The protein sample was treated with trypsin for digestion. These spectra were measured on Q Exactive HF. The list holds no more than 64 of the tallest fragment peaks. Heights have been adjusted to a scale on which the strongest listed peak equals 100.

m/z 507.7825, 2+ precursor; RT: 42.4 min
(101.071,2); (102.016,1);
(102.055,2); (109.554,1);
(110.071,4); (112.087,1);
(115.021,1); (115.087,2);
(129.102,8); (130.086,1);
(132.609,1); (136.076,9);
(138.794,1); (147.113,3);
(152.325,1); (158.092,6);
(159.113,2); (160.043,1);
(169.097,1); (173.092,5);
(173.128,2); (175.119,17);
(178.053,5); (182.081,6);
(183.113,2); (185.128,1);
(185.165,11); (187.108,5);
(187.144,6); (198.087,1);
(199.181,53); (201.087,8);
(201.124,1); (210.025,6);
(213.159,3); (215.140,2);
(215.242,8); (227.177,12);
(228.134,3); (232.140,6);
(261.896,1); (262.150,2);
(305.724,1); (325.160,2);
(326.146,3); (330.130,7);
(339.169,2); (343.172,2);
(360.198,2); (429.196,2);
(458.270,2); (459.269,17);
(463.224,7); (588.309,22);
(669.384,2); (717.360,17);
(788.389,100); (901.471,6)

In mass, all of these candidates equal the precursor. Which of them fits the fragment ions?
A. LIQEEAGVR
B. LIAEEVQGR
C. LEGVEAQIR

Selected: B, LIAEEVQGR. Totals of matched b and y ions: 4 for A, 9 for B and 2 for C.

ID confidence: 99%
Matched peaks: 175.119 y1, 232.140 y2, 360.198 y3, 459.269 y4, 588.309 y5, 717.360 y6, 788.389 y7, 901.471 y8, 227.177 b2, 158.092 y1-NH3, 343.172 y3-NH3, 199.181 a2, 173.092 int(AE-CO), 185.128 int(IA), 201.087 int(AE), 228.134 int(VQ), 330.130 int(AEE), 429.196 int(AEEV), 101.071 immonium Q, 102.055 immonium E, 112.087 immonium R-NH3